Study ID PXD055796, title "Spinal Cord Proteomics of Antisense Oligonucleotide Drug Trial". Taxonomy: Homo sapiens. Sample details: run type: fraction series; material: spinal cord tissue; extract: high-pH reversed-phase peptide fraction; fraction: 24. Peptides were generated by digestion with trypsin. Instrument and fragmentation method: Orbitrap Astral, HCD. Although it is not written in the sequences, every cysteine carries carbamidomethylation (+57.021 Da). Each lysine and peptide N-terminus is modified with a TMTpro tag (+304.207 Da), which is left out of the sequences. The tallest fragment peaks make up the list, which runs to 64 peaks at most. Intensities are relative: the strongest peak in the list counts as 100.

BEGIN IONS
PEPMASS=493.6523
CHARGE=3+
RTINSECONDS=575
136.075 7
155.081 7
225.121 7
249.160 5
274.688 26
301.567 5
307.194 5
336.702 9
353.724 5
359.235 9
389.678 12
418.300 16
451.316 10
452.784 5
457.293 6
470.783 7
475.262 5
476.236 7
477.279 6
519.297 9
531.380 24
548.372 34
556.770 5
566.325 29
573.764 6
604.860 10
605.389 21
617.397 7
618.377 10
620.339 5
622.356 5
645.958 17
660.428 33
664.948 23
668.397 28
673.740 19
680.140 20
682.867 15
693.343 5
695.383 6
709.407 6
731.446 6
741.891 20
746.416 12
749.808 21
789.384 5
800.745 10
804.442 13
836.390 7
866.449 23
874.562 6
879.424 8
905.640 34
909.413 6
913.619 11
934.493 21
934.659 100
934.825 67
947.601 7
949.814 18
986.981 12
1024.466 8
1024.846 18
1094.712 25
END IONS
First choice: LLELTGPK - 99%
Chemical formula: C56[13C]14H121N11[15N]4O18 | Calculated monoisotopic mass: 1477.9365 Da | Precursor error: -1.0 ppm | Backbone bonds with an ion: 7 of 7 | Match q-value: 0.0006 | From protein: Alpha-1B-glycoprotein (A1BG, P04217) | Residues: 107-114 | Taxon: Homo sapiens | Order taken from the database: none
Fragment annotation: 274.688 -> y2++, 353.724 -> y4++, 418.300 -> b1, 451.316 -> y1, 531.380 -> b2, 548.372 -> y2, 605.389 -> y3, 660.428 -> b3, 874.562 -> b5